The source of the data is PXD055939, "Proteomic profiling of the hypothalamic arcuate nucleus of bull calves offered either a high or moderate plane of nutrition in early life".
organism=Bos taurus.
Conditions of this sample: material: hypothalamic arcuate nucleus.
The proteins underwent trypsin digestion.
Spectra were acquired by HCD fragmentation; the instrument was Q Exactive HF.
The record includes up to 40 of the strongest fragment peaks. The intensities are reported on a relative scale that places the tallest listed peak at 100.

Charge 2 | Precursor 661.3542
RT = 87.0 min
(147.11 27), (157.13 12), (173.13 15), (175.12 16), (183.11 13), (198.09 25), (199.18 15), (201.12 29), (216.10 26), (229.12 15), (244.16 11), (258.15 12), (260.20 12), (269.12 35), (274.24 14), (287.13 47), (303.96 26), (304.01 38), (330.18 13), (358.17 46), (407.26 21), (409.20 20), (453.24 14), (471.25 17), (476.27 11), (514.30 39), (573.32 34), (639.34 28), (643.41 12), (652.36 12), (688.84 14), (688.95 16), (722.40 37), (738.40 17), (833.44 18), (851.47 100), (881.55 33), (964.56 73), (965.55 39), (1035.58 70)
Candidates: {"ASQALESLDFLK": "99%"}
Mods: none | Calculated monoisotopic mass: 1320.6925 Da | Explained intensity: 30% | Source protein: Myosin IE (MYO1E, A0AAA9S635) | Taxon: Bos taurus
Peak annotations:
(147.11 27) "y1", (157.13 12) "none", (173.13 15) "none", (175.12 16) "none", (183.11 13) "none", (198.09 25) "none", (199.18 15) "none", (201.12 29) "none", (216.10 26) "none", (229.12 15) "none", (244.16 11) "none", (258.15 12) "none", (260.20 12) "y2", (269.12 35) "b3-H2O", (274.24 14) "none", (287.13 47) "b3", (303.96 26) "none", (304.01 38) "none", (330.18 13) "a4", (358.17 46) "b4", (407.26 21) "y3", (409.20 20) "none", (453.24 14) "b5-H2O", (471.25 17) "b5", (476.27 11) "none", (514.30 39) "none", (573.32 34) "y10-H2O 2+", (639.34 28) "none", (643.41 12) "none", (652.36 12) "none", (688.84 14) "none", (688.95 16) "none", (722.40 37) "y6", (738.40 17) "none", (833.44 18) "y7-H2O", (851.47 100) "none", (881.55 33) "none", (964.56 73) "none", (965.55 39) "none", (1035.58 70) "none"